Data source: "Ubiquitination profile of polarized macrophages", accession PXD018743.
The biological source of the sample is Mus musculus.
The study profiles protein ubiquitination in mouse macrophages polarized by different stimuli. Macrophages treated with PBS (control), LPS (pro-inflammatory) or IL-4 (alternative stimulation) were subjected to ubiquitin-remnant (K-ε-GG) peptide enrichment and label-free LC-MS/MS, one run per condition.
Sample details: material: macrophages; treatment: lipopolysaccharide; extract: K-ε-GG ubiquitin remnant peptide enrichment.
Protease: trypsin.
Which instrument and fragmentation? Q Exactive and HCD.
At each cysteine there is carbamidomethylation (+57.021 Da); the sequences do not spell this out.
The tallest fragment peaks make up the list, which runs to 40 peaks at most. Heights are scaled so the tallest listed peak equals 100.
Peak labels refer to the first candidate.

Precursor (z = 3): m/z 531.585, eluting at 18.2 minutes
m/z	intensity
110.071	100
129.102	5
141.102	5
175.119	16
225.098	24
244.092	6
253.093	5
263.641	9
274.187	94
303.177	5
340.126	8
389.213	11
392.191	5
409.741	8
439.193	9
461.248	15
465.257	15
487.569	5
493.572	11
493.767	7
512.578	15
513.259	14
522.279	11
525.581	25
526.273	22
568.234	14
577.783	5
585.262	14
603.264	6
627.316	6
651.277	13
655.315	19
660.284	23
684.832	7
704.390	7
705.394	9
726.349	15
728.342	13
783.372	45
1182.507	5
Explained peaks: y1 = 175.12; y2 = 274.19; y3 = 389.21; y4 = 526.27; y4^2 = 263.64; y5 = 655.32; y6 = 726.35; y7 = 783.37; y7^2 = 392.19; y8^2 = 513.26; y9^2 = 577.78; y10^2 = 627.32; y11^2 = 684.83; y12^2 = 728.34; b2 = 225.10; b3 = 340.13; b4 = 439.19; b5 = 568.23; b11^2 = 660.28; b11-18^2 = 651.28; precursor-18^3 = 525.58; int HD = 253.09; imm H = 110.07
Top candidate: HSDVEK(+114.04)GAEHDVR (confidence 0.99)
Modified residues: a diglycine remnant of ubiquitin on K6 | Calculated monoisotopic mass: 1591.7339 Da | Bonds covered: 12 of 12